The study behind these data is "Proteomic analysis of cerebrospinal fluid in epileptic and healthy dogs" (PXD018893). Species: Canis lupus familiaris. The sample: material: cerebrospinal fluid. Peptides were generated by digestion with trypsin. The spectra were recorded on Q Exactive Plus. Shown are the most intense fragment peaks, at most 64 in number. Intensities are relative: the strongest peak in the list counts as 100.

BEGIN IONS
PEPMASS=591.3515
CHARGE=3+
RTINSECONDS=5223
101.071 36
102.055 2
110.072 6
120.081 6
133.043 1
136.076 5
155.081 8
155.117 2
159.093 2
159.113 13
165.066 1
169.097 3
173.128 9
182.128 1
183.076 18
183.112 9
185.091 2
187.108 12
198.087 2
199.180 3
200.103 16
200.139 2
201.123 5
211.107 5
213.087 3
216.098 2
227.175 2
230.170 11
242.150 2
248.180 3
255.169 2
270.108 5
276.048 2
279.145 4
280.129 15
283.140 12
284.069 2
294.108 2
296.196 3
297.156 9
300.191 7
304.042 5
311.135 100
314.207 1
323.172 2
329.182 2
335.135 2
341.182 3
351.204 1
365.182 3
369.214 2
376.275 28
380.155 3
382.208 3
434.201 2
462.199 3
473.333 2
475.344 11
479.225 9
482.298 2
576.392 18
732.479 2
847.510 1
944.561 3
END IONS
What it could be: {"SVIISIQSPDGVTVK[+229.1629]": 0.99}
Modified residues: a TMT 6/10/11-plex tag on K15
Calculated mass: 1771.0294 Da
Intensity explained: 34%
Order taken from the database: S1-V2, I4-S8, G11-V12
Fragment ions: y1 (376.275), y2 (475.344), y3 (576.392), y5 (732.479), y6 (847.510), y7 (944.561), b2 (187.108), b3 (300.191), b2-18 (169.097), b5-18 (482.298), a2 (159.113), internal PDG (270.108), internal IIS-18 (296.196), internal IIS (314.207), internal SIQ (329.182), imm. Q (101.071), cleaved tag (230.170)